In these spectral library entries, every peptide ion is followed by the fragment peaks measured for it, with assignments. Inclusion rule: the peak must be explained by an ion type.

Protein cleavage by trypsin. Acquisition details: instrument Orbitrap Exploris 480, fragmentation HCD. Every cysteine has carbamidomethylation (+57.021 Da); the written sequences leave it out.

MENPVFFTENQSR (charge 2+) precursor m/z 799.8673
104.053 22 immonium M
120.081 13 immonium F
169.133 17 int. PV-CO
175.118 16 y1
197.128 14 int. PV
233.094 17 a2
261.090 30 b2
375.132 25 b3
612.804 21 y10^2
734.340 37 y6
881.409 64 y7
1028.478 100 y8
1127.551 18 y9
1224.600 66 y10
How sure: 99%

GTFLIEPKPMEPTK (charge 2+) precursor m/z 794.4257
120.081 42 immonium F
129.102 40 y1-H2O
147.113 35 y1
288.134 62 b3-H2O
306.145 36 b3
345.214 37 y3
419.230 44 b4
583.290 19 int. PKPME
702.350 38 y6
927.496 100 y8
1038.525 21 y9-H2O
1056.538 54 y9
1169.623 43 y10
1243.635 16 b11
How sure: 99%

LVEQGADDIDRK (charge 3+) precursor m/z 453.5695
101.071 9 immonium Q
102.055 14 immonium E
129.066 14 int. GA
129.102 100 y1-H2O
130.086 11 y1-NH3
147.113 19 y1
185.165 73 a2
213.160 16 b2
303.213 15 y2
418.243 10 y3
445.221 18 y8^2
500.245 12 y9-H2O^2
500.740 25 y9-NH3^2
509.253 8 y9^2
564.766 45 y10-H2O^2
573.772 23 y10^2
623.306 21 y11^2
646.354 13 y5
761.373 20 y6
889.436 35 y8
How sure: 99%